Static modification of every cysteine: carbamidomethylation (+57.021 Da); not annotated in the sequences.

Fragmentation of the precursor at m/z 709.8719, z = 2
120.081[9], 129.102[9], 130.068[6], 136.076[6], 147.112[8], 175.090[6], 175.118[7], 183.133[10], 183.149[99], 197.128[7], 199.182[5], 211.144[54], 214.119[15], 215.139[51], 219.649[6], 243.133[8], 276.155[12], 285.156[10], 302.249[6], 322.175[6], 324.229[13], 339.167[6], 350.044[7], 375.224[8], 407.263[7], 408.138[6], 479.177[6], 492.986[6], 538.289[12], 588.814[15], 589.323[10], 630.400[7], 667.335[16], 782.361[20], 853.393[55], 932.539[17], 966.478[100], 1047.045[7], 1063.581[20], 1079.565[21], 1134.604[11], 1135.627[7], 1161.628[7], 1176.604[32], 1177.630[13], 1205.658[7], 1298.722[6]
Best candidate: EIPIIADEYVEK
Confidence: very high, 99%
Modified residues: none
Chemical formula: C65H103N13O22
Theoretical neutral mass: 1417.7341 Da
Mass error: -3.4 ppm
Share of listed intensity explained: 71%
Cleavages seen: 10 of 11
Peaks accounted for:
147.112 y1
276.155 y2
375.224 y3
538.289 y4
667.335 y5
782.361 y6
853.393 y7
966.478 y8
1079.565 y9
1176.604 y10
588.814 y10++
243.133 b2
129.102 y1-H2O
322.175 b3-H2O
215.139 a2
183.149 internal IP-CO
211.144 internal IP
324.229 internal IPI
408.138 internal DEY
479.177 internal ADEY
136.076 imm(Y)

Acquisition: The peptides come from proteins digested with trypsin. Measured on Q Exactive HF (HCD).